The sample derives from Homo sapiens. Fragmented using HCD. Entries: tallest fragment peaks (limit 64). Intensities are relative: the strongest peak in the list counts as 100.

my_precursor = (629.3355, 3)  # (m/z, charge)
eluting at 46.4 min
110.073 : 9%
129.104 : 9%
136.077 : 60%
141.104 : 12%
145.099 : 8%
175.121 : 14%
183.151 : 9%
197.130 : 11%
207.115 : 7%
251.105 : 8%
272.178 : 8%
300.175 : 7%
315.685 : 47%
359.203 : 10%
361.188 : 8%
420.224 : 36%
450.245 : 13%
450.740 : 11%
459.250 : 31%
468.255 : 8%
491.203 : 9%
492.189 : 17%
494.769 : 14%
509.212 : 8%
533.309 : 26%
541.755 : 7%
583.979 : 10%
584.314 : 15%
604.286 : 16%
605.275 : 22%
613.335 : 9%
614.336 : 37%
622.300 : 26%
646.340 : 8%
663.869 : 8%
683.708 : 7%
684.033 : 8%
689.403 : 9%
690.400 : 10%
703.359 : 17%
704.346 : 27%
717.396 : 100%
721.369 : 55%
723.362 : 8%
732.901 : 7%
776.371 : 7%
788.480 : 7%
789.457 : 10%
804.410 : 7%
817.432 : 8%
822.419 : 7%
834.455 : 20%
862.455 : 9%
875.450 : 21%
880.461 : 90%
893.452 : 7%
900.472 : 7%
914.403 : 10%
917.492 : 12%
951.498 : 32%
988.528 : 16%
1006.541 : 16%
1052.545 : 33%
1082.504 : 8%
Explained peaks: 717.40 is y7; 880.46 is y8; 136.08 is imm Y; 721.37 is b6; 315.69 is y6²⁺; 420.22 is y4; 1052.55 is y10; 951.50 is y9; 459.25 is b8-H2O²⁺; 704.35 is b6-NH3; 533.31 is y5; 622.30 is b5; 605.28 is b5-NH3; 834.46 is b7; 703.36 is b6-H2O; 492.19 is b4-NH3; 988.53 is b9-H2O; 604.29 is b5-H2O; 1006.54 is b9; 175.12 is y1; 494.77 is b9-H2O²⁺; 917.49 is b8-H2O; 359.20 is y7²⁺; 110.07 is imm H; 491.20 is b4-H2O; 862.46 is y8-H2O; 689.40 is y13²⁺; 613.34 is y6-NH3; 509.21 is b4; 817.43 is b7-NH3; 361.19 is b6²⁺; 251.11 is int(YS); 468.26 is b8²⁺; 804.41 is b15-NH3²⁺
Hits:
* QQHDIVITAYSPLGTSR (99%)
Chemical formula: C82H132N24O27 | Calculated mass: 1884.9694 Da | Error: +8.1 ppm | Matched intensity: 73% | Source protein: Aldo-keto reductase family 1 member D1 (AKR1D1, P51857) | Precursor neutral mass: 1884.985 Da | Residues the ladder does not order: Q1-D4, G14-S16